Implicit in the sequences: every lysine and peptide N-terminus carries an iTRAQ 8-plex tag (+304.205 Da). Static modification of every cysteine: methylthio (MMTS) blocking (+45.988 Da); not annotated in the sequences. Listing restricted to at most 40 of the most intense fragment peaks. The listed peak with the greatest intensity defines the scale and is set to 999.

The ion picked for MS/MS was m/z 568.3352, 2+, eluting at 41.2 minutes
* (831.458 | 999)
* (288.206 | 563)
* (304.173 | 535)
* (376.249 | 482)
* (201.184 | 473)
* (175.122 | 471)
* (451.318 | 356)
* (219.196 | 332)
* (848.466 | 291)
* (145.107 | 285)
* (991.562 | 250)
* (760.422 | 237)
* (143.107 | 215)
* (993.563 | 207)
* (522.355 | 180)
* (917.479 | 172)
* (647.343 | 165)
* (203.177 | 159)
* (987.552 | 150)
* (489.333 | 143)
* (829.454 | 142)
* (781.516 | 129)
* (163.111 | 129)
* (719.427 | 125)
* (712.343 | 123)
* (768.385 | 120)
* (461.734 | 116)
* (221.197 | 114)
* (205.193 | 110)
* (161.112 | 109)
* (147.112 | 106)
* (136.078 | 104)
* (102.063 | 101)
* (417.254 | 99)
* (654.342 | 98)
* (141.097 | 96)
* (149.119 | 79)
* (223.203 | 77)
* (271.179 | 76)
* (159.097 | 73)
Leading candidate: AITEEIR, probability 0.99
PTMs: only the fixed ones | Molecular formula: C42[13C]7H86N13[15N]O16 | Precursor mass error: +0.6 ppm | Matched intensity: 30% | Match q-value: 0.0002 | Neutral mass: 1134.656 Da | Order not fixed by the main ion series: T3-E4
Peak annotations:
* (831.458 | 999) ?
* (288.206 | 563) y2
* (304.173 | 535) ?
* (376.249 | 482) b1
* (201.184 | 473) ?
* (175.122 | 471) y1
* (451.318 | 356) ?
* (219.196 | 332) ?
* (848.466 | 291) b5
* (145.107 | 285) ?
* (991.562 | 250) ?
* (760.422 | 237) y6
* (143.107 | 215) ?
* (993.563 | 207) ?
* (522.355 | 180) ?
* (917.479 | 172) ?
* (647.343 | 165) y5
* (203.177 | 159) ?
* (987.552 | 150) ?
* (489.333 | 143) b2
* (829.454 | 142) ?
* (781.516 | 129) ?
* (163.111 | 129) ?
* (719.427 | 125) b4
* (712.343 | 123) ?
* (768.385 | 120) ?
* (461.734 | 116) ?
* (221.197 | 114) ?
* (205.193 | 110) ?
* (161.112 | 109) ?
* (147.112 | 106) ?
* (136.078 | 104) ?
* (102.063 | 101) ?
* (417.254 | 99) y3
* (654.342 | 98) ?
* (141.097 | 96) ?
* (149.119 | 79) ?
* (223.203 | 77) ?
* (271.179 | 76) y2-NH3
* (159.097 | 73) ?

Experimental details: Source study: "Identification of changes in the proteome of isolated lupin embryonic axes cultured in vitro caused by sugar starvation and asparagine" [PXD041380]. Species listed for the study: Lupinus albus and Lupinus mutabilis. The study asks how sugar starvation and asparagine feeding change the proteome of lupin embryonic axes, with a focus on lipid breakdown, peroxisomes and autophagy. Embryonic axes of white lupin and Andean lupin were isolated from imbibed seeds and cultured for 96 h in the dark on Heller medium with or without 60 mM sucrose, each with or without 35 mM asparagine. Proteins were compared by multiplexed iTRAQ labelling in three independent experiments. Conditions of this sample: material: embryonic axes; time: 96 h in vitro culture; medium: Heller medium. The proteins underwent trypsin digestion. Acquired on Q Exactive.